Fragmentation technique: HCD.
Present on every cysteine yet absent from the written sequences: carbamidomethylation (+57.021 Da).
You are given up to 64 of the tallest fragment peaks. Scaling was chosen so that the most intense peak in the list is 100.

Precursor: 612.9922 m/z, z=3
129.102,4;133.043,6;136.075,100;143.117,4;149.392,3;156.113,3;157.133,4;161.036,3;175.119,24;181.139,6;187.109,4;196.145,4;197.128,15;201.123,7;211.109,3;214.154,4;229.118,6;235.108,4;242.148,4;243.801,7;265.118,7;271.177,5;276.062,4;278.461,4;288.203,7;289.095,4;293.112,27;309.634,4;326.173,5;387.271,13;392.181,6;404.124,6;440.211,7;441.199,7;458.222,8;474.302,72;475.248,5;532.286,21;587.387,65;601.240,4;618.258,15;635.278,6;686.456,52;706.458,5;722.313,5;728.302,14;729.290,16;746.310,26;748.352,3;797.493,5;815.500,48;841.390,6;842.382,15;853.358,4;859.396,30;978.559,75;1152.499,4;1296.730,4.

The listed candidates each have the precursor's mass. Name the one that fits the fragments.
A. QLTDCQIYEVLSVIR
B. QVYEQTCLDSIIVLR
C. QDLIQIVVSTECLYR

Candidate A, QLTDCQIYEVLSVIR. Series b and y, matched ions: 13 for A, 4 for B and 2 for C.

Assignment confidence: 0.99
Fragment annotation: 136.08 -> immonium Y, 978.56 -> y8, 474.30 -> y4, 587.39 -> y5, 686.46 -> y6, 815.50 -> y7, 859.40 -> b7, 293.11 -> int. YE, 746.31 -> b6, 175.12 -> y1, 729.29 -> b6-NH3, 618.26 -> b5, 728.30 -> b6-H2O, 387.27 -> y3, 458.22 -> b4, 288.20 -> y2, 440.21 -> b4-H2O, 265.12 -> int. YE-CO, 201.12 -> int. LS, 441.20 -> b4-NH3, 841.39 -> b7-H2O, 404.12 -> int. DCQ, 133.04 -> immonium C(cam), 229.12 -> int. EV, 392.18 -> int. YEV, 271.18 -> y2-NH3, 797.49 -> y7-H2O, 326.17 -> b3-NH3, 187.11 -> int. SV, 289.10 -> int. CQ, 242.15 -> b2, 214.15 -> a2, 276.06 -> int. DC, 211.11 -> int. EV-H2O